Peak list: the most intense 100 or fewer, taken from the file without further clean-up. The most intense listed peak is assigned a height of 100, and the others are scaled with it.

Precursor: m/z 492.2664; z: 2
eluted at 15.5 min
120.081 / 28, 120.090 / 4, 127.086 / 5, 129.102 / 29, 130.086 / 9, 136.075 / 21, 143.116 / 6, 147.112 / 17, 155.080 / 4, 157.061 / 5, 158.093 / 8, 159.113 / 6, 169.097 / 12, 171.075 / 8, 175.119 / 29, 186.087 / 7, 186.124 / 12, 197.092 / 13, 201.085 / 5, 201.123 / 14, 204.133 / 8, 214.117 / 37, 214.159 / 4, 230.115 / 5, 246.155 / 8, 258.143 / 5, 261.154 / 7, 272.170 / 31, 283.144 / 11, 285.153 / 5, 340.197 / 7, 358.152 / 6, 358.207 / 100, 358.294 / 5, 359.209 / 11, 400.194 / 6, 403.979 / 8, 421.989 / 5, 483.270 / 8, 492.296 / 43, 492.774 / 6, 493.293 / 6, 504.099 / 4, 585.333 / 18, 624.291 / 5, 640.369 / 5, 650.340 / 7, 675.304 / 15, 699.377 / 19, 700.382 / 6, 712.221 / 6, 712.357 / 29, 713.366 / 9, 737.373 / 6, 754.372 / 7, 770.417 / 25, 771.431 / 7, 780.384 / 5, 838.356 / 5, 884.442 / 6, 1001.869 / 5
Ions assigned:
147.112,y1
204.133,y2
261.154,y3
358.207,y4
585.333,y7
699.377,y8
770.417,y9
214.117,b2
285.153,b3
129.102,y1-H2O
130.086,y1-NH3
340.197,y4-H2O
197.092,b2-NH3
186.124,a2
127.086,int PG-CO
155.080,int PG
158.093,int NA-CO
186.087,int NA
359.209,y4 M+1
700.382,y8 M+1
Interpretation: VNANGGLPGGK (confidence 0.99)
Modifications: none; Elemental formula: C41H70N14O14; Error: -1.4 ppm; Intensity explained: 46%; Bond coverage: 7 of 10; Order taken from the database: V1-N2, G5-L7

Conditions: Sample organism: Arabidopsis thaliana. Proteins were proteolysed with trypsin. How were the spectra acquired? On Orbitrap Exploris 480, using HCD.